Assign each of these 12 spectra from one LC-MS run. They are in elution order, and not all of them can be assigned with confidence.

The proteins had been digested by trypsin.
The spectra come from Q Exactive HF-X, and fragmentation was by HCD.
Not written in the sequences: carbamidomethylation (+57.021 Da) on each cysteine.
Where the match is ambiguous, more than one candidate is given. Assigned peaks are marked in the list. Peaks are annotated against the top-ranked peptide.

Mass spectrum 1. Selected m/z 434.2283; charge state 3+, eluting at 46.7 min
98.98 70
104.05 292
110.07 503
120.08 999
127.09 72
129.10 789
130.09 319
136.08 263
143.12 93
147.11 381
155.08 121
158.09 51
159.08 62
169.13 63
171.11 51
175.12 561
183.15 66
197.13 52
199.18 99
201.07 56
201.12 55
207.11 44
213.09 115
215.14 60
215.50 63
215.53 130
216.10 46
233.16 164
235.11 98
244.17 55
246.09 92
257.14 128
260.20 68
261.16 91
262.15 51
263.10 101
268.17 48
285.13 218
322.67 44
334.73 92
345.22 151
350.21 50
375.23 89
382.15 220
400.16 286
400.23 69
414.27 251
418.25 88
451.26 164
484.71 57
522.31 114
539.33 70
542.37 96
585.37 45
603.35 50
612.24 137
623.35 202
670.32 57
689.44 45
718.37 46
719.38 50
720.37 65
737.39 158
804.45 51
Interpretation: not identified

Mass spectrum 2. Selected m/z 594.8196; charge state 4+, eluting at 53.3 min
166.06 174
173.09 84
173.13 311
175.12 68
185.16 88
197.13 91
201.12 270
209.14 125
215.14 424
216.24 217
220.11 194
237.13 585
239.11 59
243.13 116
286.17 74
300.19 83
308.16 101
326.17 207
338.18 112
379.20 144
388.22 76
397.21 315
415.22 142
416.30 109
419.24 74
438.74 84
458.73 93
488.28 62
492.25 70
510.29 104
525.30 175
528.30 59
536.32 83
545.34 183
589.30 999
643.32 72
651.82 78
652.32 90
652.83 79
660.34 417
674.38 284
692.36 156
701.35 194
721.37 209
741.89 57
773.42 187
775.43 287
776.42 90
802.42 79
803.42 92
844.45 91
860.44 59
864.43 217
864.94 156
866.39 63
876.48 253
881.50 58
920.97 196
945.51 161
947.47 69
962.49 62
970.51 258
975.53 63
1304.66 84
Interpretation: no reliable match

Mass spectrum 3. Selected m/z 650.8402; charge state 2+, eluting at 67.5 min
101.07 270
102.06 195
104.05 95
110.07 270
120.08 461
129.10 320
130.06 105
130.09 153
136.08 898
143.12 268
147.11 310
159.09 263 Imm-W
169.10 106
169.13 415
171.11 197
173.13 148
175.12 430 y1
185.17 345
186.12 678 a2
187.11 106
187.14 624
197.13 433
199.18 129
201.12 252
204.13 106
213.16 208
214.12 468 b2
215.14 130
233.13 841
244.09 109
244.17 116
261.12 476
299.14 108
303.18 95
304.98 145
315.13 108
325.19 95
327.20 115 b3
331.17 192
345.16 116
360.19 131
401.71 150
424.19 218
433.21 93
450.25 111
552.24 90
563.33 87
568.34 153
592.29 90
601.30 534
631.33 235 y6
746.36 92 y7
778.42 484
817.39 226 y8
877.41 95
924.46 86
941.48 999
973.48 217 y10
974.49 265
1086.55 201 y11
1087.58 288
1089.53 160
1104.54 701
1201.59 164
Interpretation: NVLGVADGVGGWR at M+1 (prob. 0.60)

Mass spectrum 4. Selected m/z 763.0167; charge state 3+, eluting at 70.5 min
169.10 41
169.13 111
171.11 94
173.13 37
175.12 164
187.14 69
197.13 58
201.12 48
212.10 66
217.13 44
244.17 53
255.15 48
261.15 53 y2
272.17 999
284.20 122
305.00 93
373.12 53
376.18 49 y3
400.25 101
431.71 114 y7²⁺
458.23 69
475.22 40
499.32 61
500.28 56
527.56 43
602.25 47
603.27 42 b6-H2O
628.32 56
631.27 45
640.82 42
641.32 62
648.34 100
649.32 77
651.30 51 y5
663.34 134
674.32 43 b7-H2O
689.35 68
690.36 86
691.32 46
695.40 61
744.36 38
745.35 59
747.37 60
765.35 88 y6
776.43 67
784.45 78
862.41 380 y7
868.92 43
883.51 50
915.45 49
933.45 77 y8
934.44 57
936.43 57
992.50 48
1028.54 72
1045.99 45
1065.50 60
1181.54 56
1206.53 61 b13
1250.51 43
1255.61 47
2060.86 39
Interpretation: YGLDATAVGDEGGFAPNFQDNK at M+1 (prob. 0.90)
Elemental formula: C100H144N26O36

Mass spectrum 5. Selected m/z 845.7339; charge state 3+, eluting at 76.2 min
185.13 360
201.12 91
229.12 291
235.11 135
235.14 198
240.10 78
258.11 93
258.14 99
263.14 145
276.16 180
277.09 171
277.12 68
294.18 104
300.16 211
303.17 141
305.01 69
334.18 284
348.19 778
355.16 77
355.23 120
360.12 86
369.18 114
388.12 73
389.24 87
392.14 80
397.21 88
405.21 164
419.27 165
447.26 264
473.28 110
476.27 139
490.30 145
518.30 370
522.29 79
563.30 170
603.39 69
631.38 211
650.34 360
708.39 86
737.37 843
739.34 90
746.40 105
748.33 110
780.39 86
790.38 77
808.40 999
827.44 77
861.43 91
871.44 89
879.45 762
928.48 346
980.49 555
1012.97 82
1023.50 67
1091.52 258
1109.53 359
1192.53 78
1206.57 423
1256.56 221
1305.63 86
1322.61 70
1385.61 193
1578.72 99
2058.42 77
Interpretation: no peptide assigned

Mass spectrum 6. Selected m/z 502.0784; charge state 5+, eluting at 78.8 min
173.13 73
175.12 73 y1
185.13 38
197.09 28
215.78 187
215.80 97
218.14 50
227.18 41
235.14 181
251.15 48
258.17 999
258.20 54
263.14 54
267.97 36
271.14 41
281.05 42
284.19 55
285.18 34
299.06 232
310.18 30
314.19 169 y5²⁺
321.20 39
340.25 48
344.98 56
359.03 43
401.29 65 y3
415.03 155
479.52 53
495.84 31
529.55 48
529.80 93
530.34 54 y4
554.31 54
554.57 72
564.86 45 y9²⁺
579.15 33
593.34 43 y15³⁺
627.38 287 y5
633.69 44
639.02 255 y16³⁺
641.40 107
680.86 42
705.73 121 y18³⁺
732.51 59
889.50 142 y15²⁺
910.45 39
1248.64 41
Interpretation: GAYVSIHSSGFRDFLLKPELLR at M+1 (prob. 0.90)
Elemental formula: C116H181N31O31

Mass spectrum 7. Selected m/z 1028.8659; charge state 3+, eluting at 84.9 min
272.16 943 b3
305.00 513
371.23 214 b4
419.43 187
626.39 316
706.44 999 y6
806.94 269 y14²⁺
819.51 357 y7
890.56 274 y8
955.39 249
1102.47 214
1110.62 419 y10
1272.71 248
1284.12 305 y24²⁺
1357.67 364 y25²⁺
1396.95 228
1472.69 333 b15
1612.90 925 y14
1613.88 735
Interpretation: TGIVFDSGDGVSHTVPIYEGYALPHAILR (prob. 0.90)
Elemental formula: C141H214N36O42

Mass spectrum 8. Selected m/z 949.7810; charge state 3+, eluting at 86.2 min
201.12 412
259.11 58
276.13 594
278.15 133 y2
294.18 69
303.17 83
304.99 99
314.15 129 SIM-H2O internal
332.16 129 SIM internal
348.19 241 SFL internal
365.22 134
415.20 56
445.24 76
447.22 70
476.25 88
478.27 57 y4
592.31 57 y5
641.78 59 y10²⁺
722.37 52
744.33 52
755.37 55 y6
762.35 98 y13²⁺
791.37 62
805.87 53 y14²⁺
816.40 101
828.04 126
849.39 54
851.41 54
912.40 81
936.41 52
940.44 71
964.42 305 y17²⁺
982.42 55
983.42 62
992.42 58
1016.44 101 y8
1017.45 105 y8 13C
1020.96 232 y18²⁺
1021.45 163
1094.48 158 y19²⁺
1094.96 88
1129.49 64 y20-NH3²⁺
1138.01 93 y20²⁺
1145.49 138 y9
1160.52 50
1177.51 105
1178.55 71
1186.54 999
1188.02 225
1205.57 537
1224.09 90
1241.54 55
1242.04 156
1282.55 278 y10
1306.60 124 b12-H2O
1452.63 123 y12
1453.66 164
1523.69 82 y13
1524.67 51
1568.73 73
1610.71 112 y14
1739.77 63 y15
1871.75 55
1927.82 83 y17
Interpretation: ALFQP(ox)SFLGMESAGIHETCYNSIMK (prob. 0.99)
Elemental formula: C125H191N31O39S3

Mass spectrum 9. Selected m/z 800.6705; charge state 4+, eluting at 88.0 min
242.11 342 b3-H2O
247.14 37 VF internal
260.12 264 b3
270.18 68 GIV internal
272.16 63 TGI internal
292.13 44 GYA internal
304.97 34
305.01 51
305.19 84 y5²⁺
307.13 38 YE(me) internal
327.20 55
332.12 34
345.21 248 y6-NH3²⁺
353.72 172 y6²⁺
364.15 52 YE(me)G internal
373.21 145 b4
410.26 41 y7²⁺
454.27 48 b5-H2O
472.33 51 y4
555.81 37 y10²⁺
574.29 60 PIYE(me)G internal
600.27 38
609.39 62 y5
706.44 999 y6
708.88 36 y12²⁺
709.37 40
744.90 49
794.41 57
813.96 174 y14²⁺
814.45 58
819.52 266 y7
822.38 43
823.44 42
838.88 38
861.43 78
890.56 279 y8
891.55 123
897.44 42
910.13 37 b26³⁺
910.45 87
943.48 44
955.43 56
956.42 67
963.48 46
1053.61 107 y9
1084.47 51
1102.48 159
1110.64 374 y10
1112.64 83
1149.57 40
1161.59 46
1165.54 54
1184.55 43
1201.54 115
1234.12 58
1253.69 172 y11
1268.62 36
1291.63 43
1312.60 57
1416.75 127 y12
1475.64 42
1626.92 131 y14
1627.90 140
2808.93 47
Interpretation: TTGIVFDSGDGVSHTVPIYE(me)GYALPHAILR (prob. 0.40)

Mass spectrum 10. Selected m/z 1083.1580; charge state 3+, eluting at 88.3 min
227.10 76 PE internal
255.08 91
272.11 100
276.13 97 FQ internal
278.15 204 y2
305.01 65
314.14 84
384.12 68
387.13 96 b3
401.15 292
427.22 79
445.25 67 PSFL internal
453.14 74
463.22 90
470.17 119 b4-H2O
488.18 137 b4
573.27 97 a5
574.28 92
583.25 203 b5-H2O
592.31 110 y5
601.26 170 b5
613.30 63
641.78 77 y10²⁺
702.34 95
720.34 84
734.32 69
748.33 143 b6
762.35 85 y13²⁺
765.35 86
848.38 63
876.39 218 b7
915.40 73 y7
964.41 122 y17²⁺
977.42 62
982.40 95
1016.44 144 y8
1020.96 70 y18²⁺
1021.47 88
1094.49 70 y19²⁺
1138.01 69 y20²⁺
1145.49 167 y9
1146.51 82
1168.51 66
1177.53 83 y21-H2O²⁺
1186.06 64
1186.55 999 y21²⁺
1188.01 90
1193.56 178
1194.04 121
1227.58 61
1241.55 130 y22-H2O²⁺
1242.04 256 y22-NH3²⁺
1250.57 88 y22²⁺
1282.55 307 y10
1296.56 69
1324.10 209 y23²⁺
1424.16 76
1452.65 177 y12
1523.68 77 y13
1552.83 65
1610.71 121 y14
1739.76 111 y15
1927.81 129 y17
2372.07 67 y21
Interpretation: CPETLFQPSFLGMESAGIHETCYNSIMK (prob. 0.75)

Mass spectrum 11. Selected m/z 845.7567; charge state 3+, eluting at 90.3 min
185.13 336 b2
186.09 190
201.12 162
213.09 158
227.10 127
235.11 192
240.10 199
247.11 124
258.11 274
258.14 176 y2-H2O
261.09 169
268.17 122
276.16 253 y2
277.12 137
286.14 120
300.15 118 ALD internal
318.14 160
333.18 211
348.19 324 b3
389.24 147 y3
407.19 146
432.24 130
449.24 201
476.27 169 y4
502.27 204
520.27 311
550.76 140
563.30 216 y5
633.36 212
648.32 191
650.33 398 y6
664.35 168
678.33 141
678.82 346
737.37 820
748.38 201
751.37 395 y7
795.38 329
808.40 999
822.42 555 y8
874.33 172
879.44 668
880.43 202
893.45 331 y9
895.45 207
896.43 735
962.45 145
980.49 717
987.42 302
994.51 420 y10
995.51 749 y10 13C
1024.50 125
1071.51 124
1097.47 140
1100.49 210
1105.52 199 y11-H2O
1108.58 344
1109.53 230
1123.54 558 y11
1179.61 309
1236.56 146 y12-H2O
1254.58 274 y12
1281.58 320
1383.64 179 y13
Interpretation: LAYVALDFEQEMQ(deam)TAATSSSLEK at M+2 (prob. 0.85)
Elemental formula: C110H173N25O41S

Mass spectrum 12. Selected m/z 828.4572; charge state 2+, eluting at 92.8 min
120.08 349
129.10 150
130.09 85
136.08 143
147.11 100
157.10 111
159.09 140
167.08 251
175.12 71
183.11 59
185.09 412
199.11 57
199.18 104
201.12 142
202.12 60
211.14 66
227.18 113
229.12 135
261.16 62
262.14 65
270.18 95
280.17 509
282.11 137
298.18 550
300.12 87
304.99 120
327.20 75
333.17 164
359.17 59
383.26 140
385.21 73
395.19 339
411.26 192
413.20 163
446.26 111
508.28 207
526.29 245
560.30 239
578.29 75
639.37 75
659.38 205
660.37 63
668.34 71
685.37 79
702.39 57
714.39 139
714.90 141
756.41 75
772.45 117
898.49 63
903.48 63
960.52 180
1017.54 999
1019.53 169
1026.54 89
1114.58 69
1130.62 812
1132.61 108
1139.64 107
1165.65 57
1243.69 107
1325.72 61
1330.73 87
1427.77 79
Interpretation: no confident match